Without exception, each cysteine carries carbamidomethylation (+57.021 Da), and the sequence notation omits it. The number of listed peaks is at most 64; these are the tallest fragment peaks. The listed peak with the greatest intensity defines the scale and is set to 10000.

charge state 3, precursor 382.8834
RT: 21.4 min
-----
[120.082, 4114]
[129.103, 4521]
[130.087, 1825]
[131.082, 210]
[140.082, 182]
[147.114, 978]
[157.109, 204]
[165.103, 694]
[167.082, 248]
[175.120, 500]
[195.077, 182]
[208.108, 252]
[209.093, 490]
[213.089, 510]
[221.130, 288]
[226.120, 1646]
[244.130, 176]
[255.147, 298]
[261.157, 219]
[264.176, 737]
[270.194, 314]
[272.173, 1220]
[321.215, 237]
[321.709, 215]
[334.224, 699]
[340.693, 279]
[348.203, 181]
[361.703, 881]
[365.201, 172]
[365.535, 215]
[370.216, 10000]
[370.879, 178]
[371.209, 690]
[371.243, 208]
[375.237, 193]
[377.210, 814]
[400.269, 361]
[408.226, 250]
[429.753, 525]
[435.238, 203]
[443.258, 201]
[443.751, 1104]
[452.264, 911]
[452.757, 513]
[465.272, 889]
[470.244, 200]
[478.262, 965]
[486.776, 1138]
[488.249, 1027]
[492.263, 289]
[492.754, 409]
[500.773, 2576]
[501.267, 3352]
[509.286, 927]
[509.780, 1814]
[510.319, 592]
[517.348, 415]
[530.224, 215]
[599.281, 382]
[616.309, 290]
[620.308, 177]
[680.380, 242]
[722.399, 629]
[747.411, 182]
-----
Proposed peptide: RLTRPDFNK
P(correct): 0.99
Could also be: none
Monoisotopic mass: 1145.6305 Da | Backbone bonds with an ion: 6 of 8 | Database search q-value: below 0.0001 | Residues the ladder does not order: R1-L2, P5-D6
Annotation: y1 (147.114), y2 (261.157), y2^2 (131.082), y3 (408.226), y5 (620.308), b2 (270.194), b3 (371.243), b4^2 (264.176), b6^2 (370.216), b7^2 (443.751), b8^2 (500.773), y1-18 (129.103), y1-17 (130.087), y2-17 (244.130), b4-17 (510.319), b6-17 (722.399), b6-17^2 (361.703), b7-17^2 (435.238), b8-17^2 (492.263), precursor-17^3 (377.210), int PD (213.089), immonium F (120.082)

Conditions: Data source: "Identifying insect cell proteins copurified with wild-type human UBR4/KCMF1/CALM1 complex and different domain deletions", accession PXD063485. The sample was prepared from Trichoplusia ni. Sample conditions: strain: High Five cells; material: purified recombinant human UBR4/KCMF1/CALM1 complex with copurified insect proteins; extract: HisTrap affinity and size-exclusion purification. Proteins were proteolysed with trypsin. Setup: Orbitrap Exploris 480, HCD.